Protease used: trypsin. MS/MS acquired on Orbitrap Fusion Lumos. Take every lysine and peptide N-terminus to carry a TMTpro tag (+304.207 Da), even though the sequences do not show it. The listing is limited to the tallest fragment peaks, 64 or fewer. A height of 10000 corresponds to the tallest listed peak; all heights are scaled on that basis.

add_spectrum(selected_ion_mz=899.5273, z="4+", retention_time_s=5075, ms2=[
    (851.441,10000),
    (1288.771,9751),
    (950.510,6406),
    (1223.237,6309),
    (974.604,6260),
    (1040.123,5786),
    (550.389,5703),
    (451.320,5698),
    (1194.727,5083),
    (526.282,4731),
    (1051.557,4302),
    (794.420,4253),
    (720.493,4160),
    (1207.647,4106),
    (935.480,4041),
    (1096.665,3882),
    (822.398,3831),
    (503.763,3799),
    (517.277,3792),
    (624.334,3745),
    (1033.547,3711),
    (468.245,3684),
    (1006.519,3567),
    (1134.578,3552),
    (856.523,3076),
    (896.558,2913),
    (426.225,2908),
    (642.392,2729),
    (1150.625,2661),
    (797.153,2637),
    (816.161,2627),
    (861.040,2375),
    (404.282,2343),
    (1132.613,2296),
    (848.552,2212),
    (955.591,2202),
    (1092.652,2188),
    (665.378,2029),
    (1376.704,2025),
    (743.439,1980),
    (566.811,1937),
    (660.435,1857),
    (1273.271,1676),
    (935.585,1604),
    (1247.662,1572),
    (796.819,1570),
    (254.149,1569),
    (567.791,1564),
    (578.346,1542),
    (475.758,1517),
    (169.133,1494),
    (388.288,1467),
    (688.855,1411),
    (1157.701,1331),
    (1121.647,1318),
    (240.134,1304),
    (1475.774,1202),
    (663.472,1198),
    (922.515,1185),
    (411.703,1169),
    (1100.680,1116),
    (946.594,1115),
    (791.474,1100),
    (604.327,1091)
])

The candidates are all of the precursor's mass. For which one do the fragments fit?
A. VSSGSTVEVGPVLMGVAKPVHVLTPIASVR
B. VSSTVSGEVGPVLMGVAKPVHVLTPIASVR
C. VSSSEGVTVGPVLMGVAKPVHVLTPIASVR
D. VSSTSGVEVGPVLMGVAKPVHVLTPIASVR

C, peptide VSSSEGVTVGPVLMGVAKPVHVLTPIASVR.

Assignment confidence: confident, 99%
Ion assignments: 254.149 = int VGP, 404.282 = b1, 578.346 = b3, 642.392 = y6, 660.435 = int GVAK, 665.378 = b4, 743.439 = y7, 794.420 = b5, 796.819 = y20 3+, 797.153 = y20 3+ isotope, 851.441 = b6, 856.523 = y8, 861.040 = y13 2+, 896.558 = y14 2+, 922.515 = a7, 950.510 = b7, 955.591 = y9, 974.604 = y16 2+, 1033.547 = b8-H2O, 1040.123 = y17 2+, 1051.557 = b8, 1092.652 = y10, 1096.665 = y18 2+, 1132.613 = b9-H2O, 1150.625 = b9, 1194.727 = y20 2+, 1207.647 = b10, 1223.237 = y21 2+, 1288.771 = y12